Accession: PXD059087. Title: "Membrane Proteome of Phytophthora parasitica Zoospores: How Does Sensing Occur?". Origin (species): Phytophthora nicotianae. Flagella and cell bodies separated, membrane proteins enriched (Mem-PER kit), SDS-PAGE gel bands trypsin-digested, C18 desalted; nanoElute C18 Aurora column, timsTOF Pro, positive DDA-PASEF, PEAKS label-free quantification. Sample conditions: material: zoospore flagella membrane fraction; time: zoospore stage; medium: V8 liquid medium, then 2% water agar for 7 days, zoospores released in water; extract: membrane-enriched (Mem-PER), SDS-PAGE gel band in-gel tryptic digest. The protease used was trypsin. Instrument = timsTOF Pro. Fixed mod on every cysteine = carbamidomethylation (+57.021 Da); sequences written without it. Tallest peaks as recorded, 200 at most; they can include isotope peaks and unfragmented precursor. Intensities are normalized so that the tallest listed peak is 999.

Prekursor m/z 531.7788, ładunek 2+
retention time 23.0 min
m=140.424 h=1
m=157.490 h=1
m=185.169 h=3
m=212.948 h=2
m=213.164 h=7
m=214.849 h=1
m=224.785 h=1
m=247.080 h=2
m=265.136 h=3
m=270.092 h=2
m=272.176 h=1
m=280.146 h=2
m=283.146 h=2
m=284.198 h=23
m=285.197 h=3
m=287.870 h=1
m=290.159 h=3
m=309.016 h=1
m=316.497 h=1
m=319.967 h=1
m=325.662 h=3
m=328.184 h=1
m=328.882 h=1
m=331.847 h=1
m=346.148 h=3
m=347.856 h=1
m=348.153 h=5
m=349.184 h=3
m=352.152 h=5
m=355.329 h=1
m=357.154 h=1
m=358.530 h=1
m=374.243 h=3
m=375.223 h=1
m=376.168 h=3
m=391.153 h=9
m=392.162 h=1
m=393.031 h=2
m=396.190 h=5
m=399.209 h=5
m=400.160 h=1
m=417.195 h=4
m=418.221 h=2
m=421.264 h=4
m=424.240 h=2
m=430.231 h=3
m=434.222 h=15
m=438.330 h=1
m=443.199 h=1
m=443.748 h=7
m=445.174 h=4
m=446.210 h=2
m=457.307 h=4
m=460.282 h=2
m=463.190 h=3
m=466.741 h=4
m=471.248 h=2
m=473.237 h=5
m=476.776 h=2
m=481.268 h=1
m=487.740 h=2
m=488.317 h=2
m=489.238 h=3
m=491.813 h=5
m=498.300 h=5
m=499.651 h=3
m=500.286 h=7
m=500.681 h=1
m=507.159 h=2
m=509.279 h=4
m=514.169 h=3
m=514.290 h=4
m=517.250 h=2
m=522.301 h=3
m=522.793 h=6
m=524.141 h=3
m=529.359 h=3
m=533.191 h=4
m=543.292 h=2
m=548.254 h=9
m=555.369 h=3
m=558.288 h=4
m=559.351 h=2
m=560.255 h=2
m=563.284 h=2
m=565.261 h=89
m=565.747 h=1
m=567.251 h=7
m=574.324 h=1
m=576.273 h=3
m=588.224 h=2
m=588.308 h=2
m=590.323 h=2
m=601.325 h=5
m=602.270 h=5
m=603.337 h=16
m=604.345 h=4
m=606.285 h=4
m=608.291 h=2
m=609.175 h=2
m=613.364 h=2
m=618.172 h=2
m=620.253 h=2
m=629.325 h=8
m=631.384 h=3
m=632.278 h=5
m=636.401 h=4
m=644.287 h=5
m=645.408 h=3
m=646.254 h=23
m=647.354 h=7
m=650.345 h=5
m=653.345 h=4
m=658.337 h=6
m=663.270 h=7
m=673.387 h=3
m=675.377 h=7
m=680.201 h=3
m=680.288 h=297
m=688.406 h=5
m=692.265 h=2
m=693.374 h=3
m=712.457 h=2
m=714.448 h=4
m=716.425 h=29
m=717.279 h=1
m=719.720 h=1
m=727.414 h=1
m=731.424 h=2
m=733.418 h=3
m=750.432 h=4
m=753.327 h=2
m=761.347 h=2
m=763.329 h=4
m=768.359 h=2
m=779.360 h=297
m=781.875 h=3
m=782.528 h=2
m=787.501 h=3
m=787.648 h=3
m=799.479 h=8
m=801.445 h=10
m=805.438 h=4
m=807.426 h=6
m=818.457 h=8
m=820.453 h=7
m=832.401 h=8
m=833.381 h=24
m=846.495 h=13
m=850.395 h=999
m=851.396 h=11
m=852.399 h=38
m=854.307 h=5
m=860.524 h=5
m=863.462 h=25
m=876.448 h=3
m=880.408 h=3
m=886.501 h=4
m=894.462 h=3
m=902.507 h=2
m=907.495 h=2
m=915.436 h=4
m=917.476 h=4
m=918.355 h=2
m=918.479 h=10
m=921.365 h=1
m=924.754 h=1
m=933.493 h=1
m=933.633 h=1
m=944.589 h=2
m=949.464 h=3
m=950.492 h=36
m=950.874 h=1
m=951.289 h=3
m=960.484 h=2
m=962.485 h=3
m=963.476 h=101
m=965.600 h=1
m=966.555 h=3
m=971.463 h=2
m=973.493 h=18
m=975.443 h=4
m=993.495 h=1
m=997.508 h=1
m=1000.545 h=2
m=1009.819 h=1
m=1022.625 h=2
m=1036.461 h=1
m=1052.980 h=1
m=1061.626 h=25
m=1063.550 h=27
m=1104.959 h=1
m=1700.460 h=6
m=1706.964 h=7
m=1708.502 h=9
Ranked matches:
1. VIAVDMQMR - 0.99
Mods: none | Chemical formula: C44H79N13O13S2 | Share of listed intensity explained: 69% | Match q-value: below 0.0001 | Neutral mass: 1061.543 Da | Order not fixed by the main ion series: Q7-R9
Annotation:
ion	m/z
b3	284.198
y3-17	417.195
y3	434.222
y8-18^2	473.237
y4	565.261
y5	680.288
y6-18	761.347
y6	779.360
y7	850.395
y7 M+1	851.396
y8	963.476